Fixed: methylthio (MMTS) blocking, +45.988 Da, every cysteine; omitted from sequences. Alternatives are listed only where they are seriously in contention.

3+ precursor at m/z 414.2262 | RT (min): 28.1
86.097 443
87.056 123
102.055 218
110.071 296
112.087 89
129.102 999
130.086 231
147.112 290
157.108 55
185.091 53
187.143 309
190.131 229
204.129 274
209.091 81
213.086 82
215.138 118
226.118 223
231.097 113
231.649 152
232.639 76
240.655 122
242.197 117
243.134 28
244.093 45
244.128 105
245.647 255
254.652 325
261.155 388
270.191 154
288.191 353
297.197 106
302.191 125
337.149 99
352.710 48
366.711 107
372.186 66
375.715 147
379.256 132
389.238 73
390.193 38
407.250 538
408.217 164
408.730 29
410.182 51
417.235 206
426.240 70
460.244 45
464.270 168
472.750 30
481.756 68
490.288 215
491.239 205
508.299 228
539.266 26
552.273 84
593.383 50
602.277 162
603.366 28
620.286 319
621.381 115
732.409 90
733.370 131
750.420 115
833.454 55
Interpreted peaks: 147.112 (y1 +K), 261.155 (y2 +N), 390.193 (y3 +E), 491.239 (y4 +T), 620.286 (y5 +E), 733.370 (y6 +L), 270.191 (b2 +RI), 407.250 (b3 +H), 204.129 (b3^2), 508.299 (b4 +T), 254.652 (b4^2), 621.381 (b5 +L), 750.420 (b6 +E), 375.715 (b6^2), 426.240 (b7^2 +T), 129.102 (y1-H2O), 130.086 (y1-NH3), 244.128 (y2-NH3), 372.186 (y3-H2O), 602.277 (y5-H2O), 389.238 (b3-H2O), 490.288 (b4-H2O), 245.647 (b4-H2O^2), 603.366 (b5-H2O), 302.191 (b5-H2O^2), 732.409 (b6-H2O), 366.711 (b6-H2O^2), 833.454 (b7-H2O), 417.235 (b7-H2O^2), 481.756 (b8-H2O^2), 539.266 (b9-NH3^2), 242.197 (a2), 379.256 (a3), 593.383 (a5), 408.217 (parent-H2O^3), 187.143 (int. TL-CO), 213.086 (int. ET-H2O), 215.138 (int. TL), 231.097 (int. ET), 243.134 (int. LE), 244.093 (int. EN), 86.097 (immonium L/I), 87.056 (immonium N), 102.055 (immonium E), 110.071 (immonium H), 112.087 (immonium R-NH3)
Putative IDs:
  RIHTLETENK, probability 99%
Modified residues: none; Precursor mass error: -0.3 ppm; Intensity explained: 81%; Species: Saccharomyces cerevisiae

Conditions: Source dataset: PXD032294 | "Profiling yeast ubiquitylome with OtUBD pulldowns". Sample organism: Saccharomyces cerevisiae. Conditions of this sample: material: whole cell lysate, affinity pulldown eluate; medium: YPD; time: mid-exponential phase. The peptides result from digestion with trypsin. Source instrument: Q Exactive.